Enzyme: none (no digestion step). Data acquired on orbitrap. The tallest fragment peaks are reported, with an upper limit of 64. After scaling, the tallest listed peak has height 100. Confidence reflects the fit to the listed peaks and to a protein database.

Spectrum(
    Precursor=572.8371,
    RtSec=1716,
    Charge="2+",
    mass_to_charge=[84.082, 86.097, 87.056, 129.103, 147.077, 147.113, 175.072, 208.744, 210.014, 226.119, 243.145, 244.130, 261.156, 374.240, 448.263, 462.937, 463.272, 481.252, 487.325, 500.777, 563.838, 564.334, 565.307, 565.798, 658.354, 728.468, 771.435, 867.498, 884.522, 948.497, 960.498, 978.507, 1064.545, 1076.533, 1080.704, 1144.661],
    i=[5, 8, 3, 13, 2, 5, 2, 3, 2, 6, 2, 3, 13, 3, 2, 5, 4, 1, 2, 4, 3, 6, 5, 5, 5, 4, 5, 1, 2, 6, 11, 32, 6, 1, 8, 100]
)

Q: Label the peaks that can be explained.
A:
ion	m/z
y1	147.113
y2	261.156
y3	374.240
y4	487.325
y6	728.468
b2	175.072
b6	658.354
b7	771.435
b8	884.522
y1-H2O	129.103
y2-H2O	243.145
y2-NH3	244.130
b8-NH3	867.498
a2	147.077
p-H2O++	563.838
imm(K-NH3)	84.082
imm(L/I)	86.097
imm(N)	87.056

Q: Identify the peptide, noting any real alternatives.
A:
#1 SSNKQILINK	0.90
#2 STDRVVLIGGK	0.10
The fragments do not clearly separate these candidates.

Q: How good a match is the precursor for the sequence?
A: Error in ppm: -1.3 (calculated m/z 572.8379).

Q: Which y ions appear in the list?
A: y1, y2, y3, y4 and y6.

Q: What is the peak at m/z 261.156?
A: Identity of m/z 261.156: y2 - the last 2 residues (NK), charge 1+.

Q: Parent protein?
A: DNA endonuclease RBBP8 (RBBP8, Q99708), residues 401 to 410.